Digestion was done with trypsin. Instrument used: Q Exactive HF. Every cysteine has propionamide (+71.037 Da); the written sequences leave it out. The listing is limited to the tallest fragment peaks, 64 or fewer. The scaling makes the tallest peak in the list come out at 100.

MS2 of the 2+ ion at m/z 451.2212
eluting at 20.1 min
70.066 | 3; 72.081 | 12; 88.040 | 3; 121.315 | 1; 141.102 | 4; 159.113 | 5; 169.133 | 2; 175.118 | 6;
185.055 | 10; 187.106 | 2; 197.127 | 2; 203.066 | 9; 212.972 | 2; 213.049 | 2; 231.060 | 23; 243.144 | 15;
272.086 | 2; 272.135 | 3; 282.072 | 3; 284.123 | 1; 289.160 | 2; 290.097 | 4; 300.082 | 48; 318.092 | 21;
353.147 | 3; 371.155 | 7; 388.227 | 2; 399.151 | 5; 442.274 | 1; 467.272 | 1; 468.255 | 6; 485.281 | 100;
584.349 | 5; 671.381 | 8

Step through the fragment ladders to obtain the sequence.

The precursor appears at m/z 451.2212 with charge 2+; its neutral mass is 900.428 Da.

From the C-terminus, the y series, with water plus one proton (19.018) as its origin:
y1 175.118: +156.100 = R
y2 289.160: +114.042 = N
y3 388.227: +99.067 = V
y4 485.281: +97.054 = P
y5 584.349: +99.068 = V
y6 671.381: +87.032 = S
Whole peptide (MH+) minus the last y ion: 230.05 = maybe D + D

We read the b series from the N-terminus, starting from a proton (1.007):
b2 231.060: +230.053 = maybe D + D
b3 318.092: +87.032 = S

Combined: <230.053>SVPVNR. These steps give only the mass of each gap.

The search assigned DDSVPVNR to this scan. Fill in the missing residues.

Gap 230.053 -> DD (230.054)
Its calculated mass is 900.430 Da, and the precursor gives 900.428.

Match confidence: firm, 99%
Labelled peaks: {"immonium P": 70.066, "immonium V": 72.081, "a1": 88.040, "int SV-CO": 159.113, "int VP-CO": 169.133, "y1": 175.118, "int SV": 187.106, "int VP": 197.127, "a2": 203.066, "b2-H2O": 213.049, "b2": 231.060, "y4++": 243.144, "y2-NH3": 272.135, "y2": 289.160, "a3": 290.097, "b3-H2O": 300.082, "b3": 318.092, "y3": 388.227, "b4-H2O": 399.151, "y4-H2O": 467.272, "y4-NH3": 468.255, "y4": 485.281, "y5": 584.349, "y6": 671.381}